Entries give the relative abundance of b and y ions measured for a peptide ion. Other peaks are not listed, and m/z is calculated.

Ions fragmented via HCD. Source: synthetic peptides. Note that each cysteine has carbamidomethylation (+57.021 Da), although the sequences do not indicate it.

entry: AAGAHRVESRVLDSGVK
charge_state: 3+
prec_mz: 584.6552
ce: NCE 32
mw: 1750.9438
mz_array: [143.081, 147.113, 200.103, 246.181, 271.140, 303.203, 390.235, 408.199, 480.777, 505.262, 518.276, 545.299, 564.300, 594.833, 618.346, 624.352, 681.865, 717.414, 725.381, 741.413, 753.892, 776.931, 792.411, 803.426, 805.442, 840.961]
intensity_array: [5, 54, 4, 6, 1, 2, 55, 2, 43, 2, 7, 2, 3, 2, 2, 3, 100, 3, 4, 2, 78, 1, 25, 57, 9, 1]
assignment: ["b2", "y1", "b3", "y2", "b4", "y3", "y4", "b5", "y9^2", "y5", "b10^2", "y10^2", "b6", "y11^2", "y6", "b12^2", "b13^2", "y7", "b14^2", "y13^2", "b15^2", "y14^2", "b8", "b16^2", "y15^2", "y16^2"]

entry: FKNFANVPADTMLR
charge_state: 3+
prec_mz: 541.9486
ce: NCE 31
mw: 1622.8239
mz_array: [175.119, 276.171, 288.203, 361.685, 402.208, 419.243, 520.291, 608.319, 635.318, 706.355, 722.362, 803.408, 821.430]
intensity_array: [13, 2, 3, 4, 59, 3, 21, 2, 30, 35, 20, 100, 12]
assignment: ["y1", "b2", "y2", "b6^2", "y7^2", "y3", "y4", "b5", "y5", "y6", "b6", "y7", "b7"]

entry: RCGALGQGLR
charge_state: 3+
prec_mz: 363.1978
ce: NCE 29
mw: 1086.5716
mz_array: [175.119, 187.584, 223.102, 288.203, 308.155, 317.139, 345.224, 374.160, 445.198, 473.283, 530.305, 558.282, 615.303, 643.389]
intensity_array: [27, 2, 2, 5, 1, 3, 44, 30, 100, 19, 72, 16, 11, 4]
assignment: ["y1", "b3^2", "b4^2", "y2", "b6^2", "b2", "y3", "b3", "b4", "y4", "y5", "b5", "b6", "y6"]

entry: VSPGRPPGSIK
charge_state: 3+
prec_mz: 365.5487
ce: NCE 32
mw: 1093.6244
mz_array: [147.113, 187.108, 251.155, 260.197, 299.682, 347.229, 377.732, 404.250, 406.243, 454.769, 498.285, 501.303, 598.356, 754.457, 811.478, 908.531]
intensity_array: [100, 52, 1, 14, 3, 5, 2, 6, 58, 100, 22, 8, 32, 3, 23, 2]
assignment: ["y1", "b2", "y5^2", "y2", "y6^2", "y3", "y7^2", "y4", "y8^2", "y9^2", "y10^2", "y5", "y6", "y7", "y8", "y9"]

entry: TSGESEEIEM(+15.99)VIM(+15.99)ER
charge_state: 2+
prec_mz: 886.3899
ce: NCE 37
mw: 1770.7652
mz_array: [175.119, 189.087, 246.108, 304.162, 375.151, 451.197, 462.183, 564.281, 591.226, 663.349, 720.268, 810.385, 939.427, 1052.511, 1181.554, 1397.629]
intensity_array: [86, 100, 40, 43, 34, 96, 10, 74, 9, 41, 24, 43, 86, 42, 20, 7]
assignment: ["y1", "b2", "b3", "y2", "b4", "y3", "b5", "y4", "b6", "y5", "b7", "y6", "y7", "y8", "y9", "y11"]

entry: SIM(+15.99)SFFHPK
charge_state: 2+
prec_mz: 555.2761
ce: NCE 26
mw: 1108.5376
mz_array: [147.113, 201.123, 244.166, 348.159, 381.224, 435.191, 455.218, 511.760, 528.293, 582.259, 675.361, 729.328, 762.393, 866.387, 909.429]
intensity_array: [6, 39, 38, 14, 12, 3, 75, 9, 21, 2, 17, 2, 66, 17, 100]
assignment: ["y1", "b2", "y2", "b3", "y3", "b4", "y7^2", "y8^2", "y4", "b5", "y5", "b6", "y6", "b7", "y7"]

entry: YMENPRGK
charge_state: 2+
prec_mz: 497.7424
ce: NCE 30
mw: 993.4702
mz_array: [147.113, 295.111, 350.690, 416.211, 424.154, 457.288, 571.331, 700.374, 831.414]
intensity_array: [9, 19, 2, 22, 3, 25, 28, 100, 30]
assignment: ["y1", "b2", "y6^2", "y7^2", "b3", "y4", "y5", "y6", "y7"]

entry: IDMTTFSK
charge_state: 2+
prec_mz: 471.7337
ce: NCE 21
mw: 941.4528
mz_array: [147.113, 229.118, 234.145, 357.678, 360.159, 381.213, 415.192, 461.206, 482.261, 562.254, 583.309, 709.323, 714.349, 829.376]
intensity_array: [2, 68, 4, 6, 4, 4, 2, 2, 12, 1, 30, 1, 100, 95]
assignment: ["y1", "b2", "y2", "y6^2", "b3", "y3", "y7^2", "b4", "y4", "b5", "y5", "b6", "y6", "y7"]

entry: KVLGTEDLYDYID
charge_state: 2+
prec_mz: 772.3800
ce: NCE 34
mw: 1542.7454
mz_array: [134.045, 228.171, 247.129, 341.255, 372.200, 398.276, 428.742, 499.324, 567.787, 628.366, 743.393, 856.477, 1019.541, 1134.568, 1297.631]
intensity_array: [3, 4, 38, 12, 1, 3, 1, 7, 3, 9, 33, 41, 14, 100, 24]
assignment: ["y1", "b2", "y2", "b3", "b7^2", "b4", "b8^2", "b5", "b10^2", "b6", "b7", "b8", "b9", "b10", "b11"]

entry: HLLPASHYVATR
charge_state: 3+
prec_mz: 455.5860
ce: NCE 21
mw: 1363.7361
mz_array: [175.119, 231.147, 251.150, 276.167, 305.171, 347.204, 364.234, 373.701, 378.711, 417.217, 446.272, 452.735, 460.243, 501.262, 509.777, 532.324, 545.296, 557.804, 595.819, 609.336, 614.346, 619.356, 746.394, 756.415, 833.426, 904.464, 1001.516]
intensity_array: [4, 1, 60, 3, 2, 20, 17, 29, 79, 11, 62, 3, 53, 84, 14, 7, 5, 100, 1, 60, 24, 17, 4, 3, 2, 2, 4]
assignment: ["y1", "b4^2", "b2", "y2", "y5^2", "y3", "b3", "y6^2", "b7^2", "y7^2", "y4", "y8^2", "b8^2", "y9^2", "b9^2", "b5", "b10^2", "y10^2", "b11^2", "y5", "y11^2", "b6", "y6", "b7", "y7", "y8", "y9"]

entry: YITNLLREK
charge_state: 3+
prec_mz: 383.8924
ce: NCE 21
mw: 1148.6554
mz_array: [147.113, 273.174, 276.155, 277.155, 329.716, 386.737, 432.257, 437.261, 437.761, 492.245, 493.803, 502.282, 545.341, 605.329, 658.425, 772.468, 873.515, 874.515]
intensity_array: [1, 1, 1, 5, 1, 5, 2, 100, 41, 1, 35, 1, 5, 1, 5, 2, 1, 1]
assignment: ["y1", "y4^2", "y2", "b2", "y5^2", "y6^2", "y3", "y7^2", "b7^2", "b4", "y8^2", "b8^2", "y4", "b5", "y5", "y6", "y7", "b7"]

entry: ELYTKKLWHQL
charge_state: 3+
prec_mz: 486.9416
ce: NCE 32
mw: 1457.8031
mz_array: [132.102, 243.134, 260.160, 348.695, 397.219, 412.742, 476.790, 527.314, 531.803, 583.299, 600.332, 608.846, 664.362, 665.388, 696.383, 824.478, 952.573, 1053.620]
intensity_array: [27, 67, 23, 6, 40, 9, 31, 63, 1, 33, 65, 100, 33, 13, 20, 26, 8, 4]
assignment: ["y1", "b2", "y2", "y5^2", "y3", "y6^2", "y7^2", "y8^2", "b8^2", "y4", "b9^2", "y9^2", "b10^2", "y10^2", "y5", "y6", "y7", "y8"]